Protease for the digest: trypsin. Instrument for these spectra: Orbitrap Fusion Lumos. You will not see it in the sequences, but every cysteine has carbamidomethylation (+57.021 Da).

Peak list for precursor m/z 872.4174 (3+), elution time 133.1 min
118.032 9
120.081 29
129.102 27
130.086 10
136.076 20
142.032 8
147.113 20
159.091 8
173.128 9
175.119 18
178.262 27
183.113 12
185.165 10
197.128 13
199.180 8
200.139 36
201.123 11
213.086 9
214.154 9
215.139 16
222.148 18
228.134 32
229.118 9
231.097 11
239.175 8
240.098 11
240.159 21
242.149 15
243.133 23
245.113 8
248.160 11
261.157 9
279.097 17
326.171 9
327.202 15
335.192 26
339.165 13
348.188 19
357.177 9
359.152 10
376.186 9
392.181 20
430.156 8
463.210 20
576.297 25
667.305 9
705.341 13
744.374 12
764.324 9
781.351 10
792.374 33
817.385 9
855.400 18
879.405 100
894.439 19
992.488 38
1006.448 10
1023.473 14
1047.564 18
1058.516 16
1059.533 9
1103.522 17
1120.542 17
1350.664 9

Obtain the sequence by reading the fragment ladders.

In neutral form, the 3+ precursor at m/z 872.4174 has a mass of 2614.230 Da.

The y ions, taken from the C-terminus, build up from water plus a proton (19.018):
y1 147.113: +128.095 = K
y2 261.157: +114.044 = N
y3 348.188: +87.031 = S
y4 463.210: +115.022 = D
y5 576.297: +113.087 = L/I
y6 705.341: +129.044 = E
y7 792.374: +87.033 = S
y8 879.405: +87.031 = S
y9 992.488: +113.083 = L/I
y10 1120.542: +128.054 = Q
Taking the last y ion from MH+ leaves 1494.70 = a stretch of undetermined residues

The b-ion series, read from the N-terminus, with a start of 1.007 (one proton):
b2 279.097: +278.090 = a gap that fits D + Y, or F + M, or M + M(+15.99) (order open)
b3 392.181: +113.084 = L/I
b5 667.305: +275.124 = a gap that fits F + Q, or K + M(+15.99) (order open)
b6 781.351: +114.046 = N
b7 894.439: +113.088 = L/I
b8 1023.473: +129.034 = E

The complement of y 1120.542 lies 472.23 from b 1023.473: a stretch of undetermined residues

What the steps support is [gap 278.090]L[gap 275.124]NLE[gap 472.23]QLSSELDSNK; they leave the rest open. L = Leu or Ile.

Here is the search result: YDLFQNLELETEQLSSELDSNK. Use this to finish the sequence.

278.090 = YD (calculated 278.090)
275.124 = FQ (calculated 275.127)
472.23 = LETE (calculated 472.217)
Peptide mass: 2614.229 Da (calculated).

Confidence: 0.99
Peak labels:
m/z 147.113: y1
m/z 261.157: y2
m/z 348.188: y3
m/z 463.210: y4
m/z 576.297: y5
m/z 705.341: y6
m/z 792.374: y7
m/z 879.405: y8
m/z 992.488: y9
m/z 1120.542: y10
m/z 279.097: b2
m/z 392.181: b3
m/z 667.305: b5
m/z 781.351: b6
m/z 894.439: b7
m/z 1023.473: b8
m/z 129.102: y1-H2O
m/z 130.086: y1-NH3
m/z 1103.522: y10-NH3
m/z 764.324: b6-NH3
m/z 1006.448: b8-NH3
m/z 173.128: internal LS-CO
m/z 183.113: internal LS-H2O
m/z 200.139: internal NL-CO
m/z 201.123: internal LS
m/z 213.086: internal ET-H2O
m/z 214.154: internal QL-CO
m/z 215.139: internal LE-CO
m/z 228.134: internal NL
m/z 229.118: internal DL
m/z 231.097: internal ET
m/z 242.149: internal QL
m/z 243.133: internal LE
m/z 339.165: internal NLE-H2O
m/z 357.177: internal NLE
m/z 376.186: internal DLF
m/z 120.081: Imm-F
m/z 136.076: Imm-Y